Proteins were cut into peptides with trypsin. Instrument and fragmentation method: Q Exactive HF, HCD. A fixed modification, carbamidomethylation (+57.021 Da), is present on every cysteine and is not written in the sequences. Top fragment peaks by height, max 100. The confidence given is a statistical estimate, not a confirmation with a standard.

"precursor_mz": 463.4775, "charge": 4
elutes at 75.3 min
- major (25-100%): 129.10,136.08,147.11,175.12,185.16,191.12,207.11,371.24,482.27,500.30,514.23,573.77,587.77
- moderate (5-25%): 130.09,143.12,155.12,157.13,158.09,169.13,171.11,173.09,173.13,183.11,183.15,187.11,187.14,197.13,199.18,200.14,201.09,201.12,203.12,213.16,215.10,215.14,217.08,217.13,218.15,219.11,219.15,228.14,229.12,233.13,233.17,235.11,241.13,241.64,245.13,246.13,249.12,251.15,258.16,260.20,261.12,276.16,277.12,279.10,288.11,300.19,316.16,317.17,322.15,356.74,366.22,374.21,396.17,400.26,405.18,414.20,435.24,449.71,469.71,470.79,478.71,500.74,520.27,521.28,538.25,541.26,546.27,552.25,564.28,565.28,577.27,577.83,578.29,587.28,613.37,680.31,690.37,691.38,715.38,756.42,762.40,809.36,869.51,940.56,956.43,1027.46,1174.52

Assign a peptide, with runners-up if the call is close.
AFEEHRQEFIELM[Oxidation]R
Certainty: 99%

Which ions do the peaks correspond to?
158.09 [y1-NH3] | 175.12 [y1] | 191.12 [a2] | 219.11 [b2] | 258.16 [y2-CH4SO] | 322.15 [y2] | 371.24 [y3-CH4SO] | 405.18 [internal QEF] | 435.24 [y3] | 449.71 [b7^2+] | 514.23 [b8^2+] | 546.27 [y4-H2O] | 552.25 [internal EEHR] | 564.28 [y4] | 587.77 [b9^2+] | 613.37 [y5-CH4SO] | 1027.46 [b8] | 1174.52 [b9]